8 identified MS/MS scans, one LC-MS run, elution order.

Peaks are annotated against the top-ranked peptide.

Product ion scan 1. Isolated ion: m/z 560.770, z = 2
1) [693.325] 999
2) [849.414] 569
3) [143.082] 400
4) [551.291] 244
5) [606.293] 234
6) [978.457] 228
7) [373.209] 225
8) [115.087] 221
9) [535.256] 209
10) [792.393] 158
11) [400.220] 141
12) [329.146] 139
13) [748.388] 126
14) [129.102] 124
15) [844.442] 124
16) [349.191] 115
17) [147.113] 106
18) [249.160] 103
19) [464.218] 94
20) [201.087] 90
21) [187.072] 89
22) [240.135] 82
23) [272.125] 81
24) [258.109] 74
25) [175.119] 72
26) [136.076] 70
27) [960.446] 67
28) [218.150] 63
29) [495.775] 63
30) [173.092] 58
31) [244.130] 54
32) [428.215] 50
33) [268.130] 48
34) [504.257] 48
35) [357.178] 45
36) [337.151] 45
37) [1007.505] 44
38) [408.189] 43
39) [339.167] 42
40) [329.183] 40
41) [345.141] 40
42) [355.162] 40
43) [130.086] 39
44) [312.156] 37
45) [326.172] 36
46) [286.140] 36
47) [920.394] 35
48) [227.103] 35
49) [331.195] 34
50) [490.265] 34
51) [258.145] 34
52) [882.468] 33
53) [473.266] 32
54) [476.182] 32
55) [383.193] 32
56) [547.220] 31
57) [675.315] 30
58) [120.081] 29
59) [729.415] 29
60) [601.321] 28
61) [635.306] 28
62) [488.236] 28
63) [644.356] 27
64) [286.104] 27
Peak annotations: y1 147.113 | y2 218.150 | y3 349.191 | y4 464.218 | y5 535.256 | y6 606.293 | y7 693.325 | y8 792.393 | y9 849.414 | y10 978.457 | b2 143.082 | b3 272.125 | b4 329.146 | b5 428.215 | y1-H2O 129.102 | y1-NH3 130.086 | y7-H2O 675.315 | y10-H2O 960.446 | a2 115.087 | a3 244.130 | a5 400.220 | int(AE-CO) 173.092 | int(EG) 187.072 | int(AE) 201.087 | int(VSA-H2O) 240.135 | int(AEG) 258.109 | int(VSA) 258.145 | int(EGV-H2O) 268.130 | int(EGV) 286.140 | int(VSAA) 329.183 | int(SAAD) 345.141 | int(AEGV) 357.178
Match: AAEGVSAADMAK
Certainty: 99%
Also possible: none found
Formula: C45H77N13O18S
Cleavages seen: 10 of 11
Likely also present: LYDKIDPEK [z=2] - y3 373.209 | y4 488.236 | y5 601.321 | y6 729.415 | b6 748.388 | y7 844.442 | y8 1007.505

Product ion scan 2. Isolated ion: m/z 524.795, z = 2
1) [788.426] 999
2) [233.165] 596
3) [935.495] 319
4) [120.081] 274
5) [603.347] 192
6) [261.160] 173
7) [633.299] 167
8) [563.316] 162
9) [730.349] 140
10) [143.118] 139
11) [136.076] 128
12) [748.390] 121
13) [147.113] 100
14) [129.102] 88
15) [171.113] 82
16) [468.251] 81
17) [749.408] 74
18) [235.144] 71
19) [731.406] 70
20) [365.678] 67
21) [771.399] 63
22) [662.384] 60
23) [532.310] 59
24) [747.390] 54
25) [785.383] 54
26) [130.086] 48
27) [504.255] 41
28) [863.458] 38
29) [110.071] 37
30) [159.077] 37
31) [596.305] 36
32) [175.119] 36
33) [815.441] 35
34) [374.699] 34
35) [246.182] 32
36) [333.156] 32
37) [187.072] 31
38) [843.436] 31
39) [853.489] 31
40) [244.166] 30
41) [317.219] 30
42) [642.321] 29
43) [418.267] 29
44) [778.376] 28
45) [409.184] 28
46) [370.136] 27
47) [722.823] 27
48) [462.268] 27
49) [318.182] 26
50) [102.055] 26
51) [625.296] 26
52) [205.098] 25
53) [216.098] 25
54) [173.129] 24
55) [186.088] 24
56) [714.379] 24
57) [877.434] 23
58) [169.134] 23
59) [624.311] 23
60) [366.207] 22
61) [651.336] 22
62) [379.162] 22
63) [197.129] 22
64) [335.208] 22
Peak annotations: y1 147.113 | y2 246.182 | y3 317.219 | y4 418.267 | y5 532.310 | y6 603.347 | y7 731.406 | y7^2 366.207 | y8 788.426 | y9 935.495 | y9^2 468.251 | b2 261.160 | b3 318.182 | y1-H2O 129.102 | y1-NH3 130.086 | y7-NH3 714.379 | y8-NH3 771.399 | a2 233.165 | int(AV-CO) 143.118 | int(AV) 171.113 | int(GQ) 186.088 | int(FG) 205.098 | int(NT) 216.098 | int(FGQ) 333.156 | F immonium 120.081
Match: IFGQANTAVK
Certainty: 99%
Also possible: none found
Formula: C47H77N13O14
Cleavages seen: 9 of 9
Likely also present: DANSVTSSLR [z=2] - y1 175.119 | b2 187.072 | y4 462.268 | y5 563.316 | y6 662.384 | y8 863.458

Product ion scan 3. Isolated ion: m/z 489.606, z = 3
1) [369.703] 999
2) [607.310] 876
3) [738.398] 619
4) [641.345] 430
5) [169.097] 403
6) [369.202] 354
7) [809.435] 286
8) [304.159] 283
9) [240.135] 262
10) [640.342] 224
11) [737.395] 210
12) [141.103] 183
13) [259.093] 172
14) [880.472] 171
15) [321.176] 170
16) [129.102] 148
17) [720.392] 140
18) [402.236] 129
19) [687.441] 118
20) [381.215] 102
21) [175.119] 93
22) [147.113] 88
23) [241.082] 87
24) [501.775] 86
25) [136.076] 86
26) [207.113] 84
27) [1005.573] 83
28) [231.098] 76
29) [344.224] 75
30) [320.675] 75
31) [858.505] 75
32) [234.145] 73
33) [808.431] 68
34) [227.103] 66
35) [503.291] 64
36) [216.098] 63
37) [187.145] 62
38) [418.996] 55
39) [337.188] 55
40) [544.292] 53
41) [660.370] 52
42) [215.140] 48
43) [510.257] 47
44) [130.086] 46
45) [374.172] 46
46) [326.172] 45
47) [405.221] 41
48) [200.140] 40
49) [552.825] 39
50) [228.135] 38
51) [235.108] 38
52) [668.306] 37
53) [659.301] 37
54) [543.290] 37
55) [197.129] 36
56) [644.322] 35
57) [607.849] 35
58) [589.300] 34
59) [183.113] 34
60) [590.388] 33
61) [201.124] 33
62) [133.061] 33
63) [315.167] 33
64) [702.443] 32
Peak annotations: y1 147.113 | y5 590.388 | y6 687.441 | y6^2 344.224 | y8 858.505 | y9 1005.573 | y9^2 503.291 | y10^2 552.825 | y12^2 660.370 | b2 235.108 | y1-H2O 129.102 | y1-NH3 130.086 | y11-H2O^2 607.849 | a2 207.113
Match: FSQVFGNPTTLKK
Certainty: 90%
Also possible: none found
Formula: C68H107N17O19
Cleavages seen: 8 of 12
Taxon: Cricetulus griseus

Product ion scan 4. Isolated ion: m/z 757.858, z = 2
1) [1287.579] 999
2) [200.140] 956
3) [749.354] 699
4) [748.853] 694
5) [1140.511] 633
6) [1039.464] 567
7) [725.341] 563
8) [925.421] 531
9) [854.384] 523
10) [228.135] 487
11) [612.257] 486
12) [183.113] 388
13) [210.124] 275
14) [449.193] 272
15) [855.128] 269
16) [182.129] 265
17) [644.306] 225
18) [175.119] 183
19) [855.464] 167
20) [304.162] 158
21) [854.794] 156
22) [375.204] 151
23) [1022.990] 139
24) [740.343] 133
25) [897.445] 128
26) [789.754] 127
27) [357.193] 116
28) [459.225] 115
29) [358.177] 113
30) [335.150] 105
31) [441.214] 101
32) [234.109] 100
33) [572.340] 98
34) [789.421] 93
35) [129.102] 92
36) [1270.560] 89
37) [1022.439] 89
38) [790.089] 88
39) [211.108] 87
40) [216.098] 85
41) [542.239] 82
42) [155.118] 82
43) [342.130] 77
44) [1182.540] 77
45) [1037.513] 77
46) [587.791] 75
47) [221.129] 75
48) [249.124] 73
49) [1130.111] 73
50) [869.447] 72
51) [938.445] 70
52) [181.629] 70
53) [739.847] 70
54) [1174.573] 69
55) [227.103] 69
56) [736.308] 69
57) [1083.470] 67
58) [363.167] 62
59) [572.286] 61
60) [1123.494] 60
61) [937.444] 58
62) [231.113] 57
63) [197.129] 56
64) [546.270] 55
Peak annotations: y1 175.119 | y2 335.150 | y3 449.193 | y4 612.257 | y5 725.341 | y6 854.384 | y7 925.421 | y8 1039.464 | y9 1140.511 | y10 1287.579 | b2 228.135 | b3 375.204 | y8-NH3 1022.439 | y9-NH3 1123.494 | y10-NH3 1270.560 | b2-H2O 210.124 | b2-NH3 211.108 | b3-H2O 357.193 | b3-NH3 358.177 | b4-NH3 459.225 | b5-H2O 572.286 | a2 200.140 | precursor-H2O^2 748.853 | int(TN) 216.098 | int(FT-CO) 221.129 | int(FT-H2O) 231.113 | int(FT) 249.124 | int(FTN) 363.167 | precursor-H2O^2 M+1 749.354
Match: QVFTNAELYNC(cam)R
Certainty: 99%
Also possible: none found
Formula: C65H99N19O21S
Cleavages seen: 10 of 11

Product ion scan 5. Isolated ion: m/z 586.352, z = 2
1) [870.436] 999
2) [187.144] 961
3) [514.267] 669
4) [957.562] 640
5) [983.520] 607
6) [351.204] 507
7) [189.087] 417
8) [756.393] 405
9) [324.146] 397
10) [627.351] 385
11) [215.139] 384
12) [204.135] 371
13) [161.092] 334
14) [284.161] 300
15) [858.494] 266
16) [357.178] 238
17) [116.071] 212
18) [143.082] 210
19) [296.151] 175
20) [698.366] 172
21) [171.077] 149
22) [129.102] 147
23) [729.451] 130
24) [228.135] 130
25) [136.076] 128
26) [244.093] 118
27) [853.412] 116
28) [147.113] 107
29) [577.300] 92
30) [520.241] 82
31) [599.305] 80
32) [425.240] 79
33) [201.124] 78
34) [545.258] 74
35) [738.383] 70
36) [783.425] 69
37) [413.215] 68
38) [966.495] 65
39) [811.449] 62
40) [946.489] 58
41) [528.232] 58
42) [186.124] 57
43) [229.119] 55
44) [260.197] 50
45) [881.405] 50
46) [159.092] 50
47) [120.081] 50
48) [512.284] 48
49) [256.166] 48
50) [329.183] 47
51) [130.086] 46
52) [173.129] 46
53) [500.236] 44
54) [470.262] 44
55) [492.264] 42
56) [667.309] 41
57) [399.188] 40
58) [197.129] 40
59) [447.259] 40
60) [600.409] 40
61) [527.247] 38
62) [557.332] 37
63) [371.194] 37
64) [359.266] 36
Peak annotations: y1 147.113 | y2 260.197 | y3 359.266 | y5 600.409 | y6 729.451 | y7 858.494 | y8 957.562 | b2 215.139 | y1-H2O 129.102 | y1-NH3 130.086 | b2-H2O 197.129 | b4-H2O 425.240 | a2 187.144 | int(EQL) 371.194 | int(EQLV) 470.262 | int(EEQL) 500.236
Match: TIVEEQLVLK
Certainty: 99%
Also possible: none found
Formula: C53H94N12O17
Cleavages seen: 7 of 9

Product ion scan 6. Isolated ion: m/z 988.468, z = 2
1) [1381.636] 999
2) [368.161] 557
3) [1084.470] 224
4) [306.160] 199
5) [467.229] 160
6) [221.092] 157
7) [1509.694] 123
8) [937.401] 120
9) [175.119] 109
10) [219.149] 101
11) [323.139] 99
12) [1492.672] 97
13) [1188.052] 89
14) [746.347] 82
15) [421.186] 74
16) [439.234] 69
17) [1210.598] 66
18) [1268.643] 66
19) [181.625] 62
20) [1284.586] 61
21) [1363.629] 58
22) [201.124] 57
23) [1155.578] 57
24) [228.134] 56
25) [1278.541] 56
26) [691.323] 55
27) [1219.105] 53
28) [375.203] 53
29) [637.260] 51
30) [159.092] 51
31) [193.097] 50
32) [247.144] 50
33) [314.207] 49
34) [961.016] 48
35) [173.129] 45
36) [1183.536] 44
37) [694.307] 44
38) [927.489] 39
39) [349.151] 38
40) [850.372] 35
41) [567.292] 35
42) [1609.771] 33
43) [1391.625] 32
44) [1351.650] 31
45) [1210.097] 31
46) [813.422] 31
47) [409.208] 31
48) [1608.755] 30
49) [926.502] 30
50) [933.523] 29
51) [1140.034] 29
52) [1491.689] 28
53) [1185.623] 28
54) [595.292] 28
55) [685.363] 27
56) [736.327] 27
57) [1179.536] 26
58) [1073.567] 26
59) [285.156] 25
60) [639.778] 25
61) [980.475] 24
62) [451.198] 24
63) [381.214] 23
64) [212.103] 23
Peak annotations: y1 175.119 | y2 306.160 | y3 421.186 | y5 637.260 | y6 736.327 | y7 850.372 | y8 937.401 | y9 1084.470 | y10 1183.536 | y11 1284.586 | y12 1381.636 | y12^2 691.323 | y13 1509.694 | y14 1608.755 | b2 221.092 | b3 368.161 | b4 467.229 | b5 595.292 | y12-H2O 1363.629 | y13-H2O 1491.689 | y13-NH3 1492.672 | y13-H2O^2 746.347 | a2 193.097 | a4 439.234 | a5 567.292 | int(TV-CO) 173.129 | int(TV) 201.124 | int(FV-CO) 219.149 | int(VQ) 228.134 | int(FV) 247.144 | int(FSN) 349.151 | int(FVQ) 375.203 | y14 M+1 1609.771
Match: GYFVQPTVFSNVTDDMR
Certainty: 99%
Also possible: none found
Formula: C88H130N22O28S
Cleavages seen: 14 of 16

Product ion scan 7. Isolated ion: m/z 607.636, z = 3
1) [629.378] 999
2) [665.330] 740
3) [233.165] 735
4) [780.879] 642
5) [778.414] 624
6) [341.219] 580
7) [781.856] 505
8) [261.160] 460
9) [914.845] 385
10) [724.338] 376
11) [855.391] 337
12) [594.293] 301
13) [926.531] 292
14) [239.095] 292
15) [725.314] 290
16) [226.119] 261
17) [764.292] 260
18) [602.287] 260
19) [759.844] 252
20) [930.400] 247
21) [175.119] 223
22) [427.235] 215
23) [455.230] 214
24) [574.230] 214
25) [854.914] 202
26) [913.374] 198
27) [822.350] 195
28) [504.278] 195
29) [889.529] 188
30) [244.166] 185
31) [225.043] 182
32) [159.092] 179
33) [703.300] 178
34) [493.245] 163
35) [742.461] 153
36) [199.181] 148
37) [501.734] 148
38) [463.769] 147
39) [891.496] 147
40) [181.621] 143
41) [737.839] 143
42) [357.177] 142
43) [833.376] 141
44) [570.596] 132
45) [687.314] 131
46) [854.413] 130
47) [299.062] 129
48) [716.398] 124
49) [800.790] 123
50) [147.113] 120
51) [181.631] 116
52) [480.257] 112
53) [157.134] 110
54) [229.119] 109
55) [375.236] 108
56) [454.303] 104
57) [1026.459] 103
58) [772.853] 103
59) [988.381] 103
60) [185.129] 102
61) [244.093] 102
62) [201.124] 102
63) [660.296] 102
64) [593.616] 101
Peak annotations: y1 147.113 | y4 493.245 | y5 594.293 | y6 665.330 | y7 778.414 | y8 891.496 | b5 574.230 | b6 687.314 | b8 930.400 | b8-NH3 913.374 | b9-NH3 1026.459
Match: GNC(cam)EIINELLATSMQK
Certainty: 99%
Also possible: none found
Formula: C75H129N21O27S2
Cleavages seen: 8 of 15

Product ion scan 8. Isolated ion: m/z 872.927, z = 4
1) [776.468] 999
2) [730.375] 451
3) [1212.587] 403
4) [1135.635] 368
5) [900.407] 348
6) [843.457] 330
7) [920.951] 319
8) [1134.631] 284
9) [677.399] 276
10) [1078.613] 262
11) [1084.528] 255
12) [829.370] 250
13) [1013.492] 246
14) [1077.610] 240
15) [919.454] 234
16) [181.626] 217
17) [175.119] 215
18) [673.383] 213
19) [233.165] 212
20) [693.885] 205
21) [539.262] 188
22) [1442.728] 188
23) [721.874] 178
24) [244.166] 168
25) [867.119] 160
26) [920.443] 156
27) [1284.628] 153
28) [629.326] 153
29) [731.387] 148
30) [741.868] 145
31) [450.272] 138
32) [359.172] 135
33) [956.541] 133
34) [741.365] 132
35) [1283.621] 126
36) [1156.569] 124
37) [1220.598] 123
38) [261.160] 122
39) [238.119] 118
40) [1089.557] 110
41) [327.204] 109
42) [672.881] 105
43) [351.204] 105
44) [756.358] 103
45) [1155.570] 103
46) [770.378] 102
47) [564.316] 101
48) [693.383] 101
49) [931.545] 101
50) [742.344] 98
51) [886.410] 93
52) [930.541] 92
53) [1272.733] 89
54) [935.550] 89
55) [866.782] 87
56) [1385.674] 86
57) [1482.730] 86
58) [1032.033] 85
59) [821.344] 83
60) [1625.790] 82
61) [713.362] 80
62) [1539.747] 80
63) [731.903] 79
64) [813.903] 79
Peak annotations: y2 244.166 | y6 629.326 | y7 730.375 | y8 843.457 | y9 956.541 | y14 1442.728 | y14^2 721.874 | b2 261.160 | b13^2 756.358 | y14-NH3^2 713.362 | a2 233.165
Match: IFTSLEPEHDLNDVC(cam)LYPNSGMLLTANEAPK
Certainty: 90%
Also possible: none found
Formula: C153H238N38O51S2
Cleavages seen: 8 of 30
Taxon: Cricetulus griseus

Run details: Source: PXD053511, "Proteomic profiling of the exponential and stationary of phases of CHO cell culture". Species of origin: Cricetulus griseus. Sample conditions: strain: CHO-K1GS (non-antibody producing); material: cell pellet; medium: CD FortiCHO with 4 mM L-glutamine; treatment: cycloheximide before harvest; dose: 100 µg/ml for 5 min; time: 96 h (exponential phase). The protease here was trypsin. How were the spectra acquired? On Orbitrap Eclipse, using HCD.